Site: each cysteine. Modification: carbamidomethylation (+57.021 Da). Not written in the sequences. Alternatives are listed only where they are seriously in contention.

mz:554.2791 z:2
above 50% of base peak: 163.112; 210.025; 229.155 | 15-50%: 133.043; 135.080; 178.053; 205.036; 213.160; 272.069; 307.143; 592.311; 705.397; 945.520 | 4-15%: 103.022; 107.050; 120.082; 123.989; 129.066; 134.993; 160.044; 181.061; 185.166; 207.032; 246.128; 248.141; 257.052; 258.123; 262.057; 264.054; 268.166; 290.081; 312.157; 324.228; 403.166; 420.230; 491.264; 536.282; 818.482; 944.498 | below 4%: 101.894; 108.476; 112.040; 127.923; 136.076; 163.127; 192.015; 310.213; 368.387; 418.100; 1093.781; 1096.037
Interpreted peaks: 307.143 y2 | 420.230 y3 | 491.264 y4 | 592.311 y5 | 705.397 y6 | 818.482 y7 | 290.081 b2 | 403.166 b3 | 272.069 b2-H2O | 133.043 imm. C(cam)
Peptide call: (+42.01)-SCILTALCK
Probability correct: 0.99
Chemical formula: C46H82N12O15S2
Mass error: -2.5 ppm
Bond coverage: 6 of 8
Observed mass: 1106.544 Da

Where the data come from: The proteins were cleaved with trypsin. The measurements used Q Exactive as the mass spectrometer and HCD for fragmentation.